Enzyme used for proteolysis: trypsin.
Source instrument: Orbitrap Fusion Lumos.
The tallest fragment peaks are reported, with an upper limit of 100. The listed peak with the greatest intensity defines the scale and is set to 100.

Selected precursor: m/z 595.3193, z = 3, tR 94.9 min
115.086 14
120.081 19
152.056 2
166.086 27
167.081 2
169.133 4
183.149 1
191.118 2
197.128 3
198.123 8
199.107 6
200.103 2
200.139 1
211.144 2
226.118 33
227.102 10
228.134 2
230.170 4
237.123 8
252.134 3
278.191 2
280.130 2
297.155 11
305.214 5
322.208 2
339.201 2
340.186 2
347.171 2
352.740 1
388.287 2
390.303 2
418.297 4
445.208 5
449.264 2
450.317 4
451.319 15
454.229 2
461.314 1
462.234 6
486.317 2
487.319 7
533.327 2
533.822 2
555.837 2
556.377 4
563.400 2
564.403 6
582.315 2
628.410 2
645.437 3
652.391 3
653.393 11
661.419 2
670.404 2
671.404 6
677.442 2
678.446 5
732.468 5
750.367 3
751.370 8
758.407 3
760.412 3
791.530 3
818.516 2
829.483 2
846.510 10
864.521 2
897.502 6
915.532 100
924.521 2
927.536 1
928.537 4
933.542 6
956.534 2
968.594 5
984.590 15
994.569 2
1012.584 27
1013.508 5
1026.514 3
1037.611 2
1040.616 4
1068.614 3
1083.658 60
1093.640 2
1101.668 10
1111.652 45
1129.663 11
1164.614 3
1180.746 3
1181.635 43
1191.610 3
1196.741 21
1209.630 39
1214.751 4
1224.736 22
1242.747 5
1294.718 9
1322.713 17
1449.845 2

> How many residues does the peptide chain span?
Residue count: 13.

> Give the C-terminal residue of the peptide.
Phenylalanine (F)

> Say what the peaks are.
y1 at 166.09 | y2 at 237.12 | y4 at 462.23 | b1 at 461.31 | b3 at 645.44 | b4 at 732.47 | b5 at 846.51 | b6 at 1013.51 | b8 at 1209.63 | b9 at 1322.71 | y3-H2O at 347.17 | y4-NH3 at 445.21 | b3-NH3 at 628.41 | b5-NH3 at 829.48 | b6-H3PO4 at 915.53 | b7-H3PO4 at 1012.58 | b8-H3PO4 at 1111.65 | b8-H2O at 1191.61 | b9-H3PO4 at 1224.74 | b11-H3PO4 at 1449.85 | a5 at 818.52 | a8 at 1181.64 | a9 at 1294.72 | internal PV-CO at 169.13 | internal LP-CO at 183.15 | internal PV at 197.13 | internal PQ-CO at 198.12 | internal QA at 200.10 | internal LP at 211.14 | internal PQ at 226.12 | internal PQA at 297.16 | internal LPQ at 339.20 | immonium F at 120.08 | intact tag at 305.21

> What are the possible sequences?
(+304.21)-RLASNS(+79.97)PVLPQAF - 99%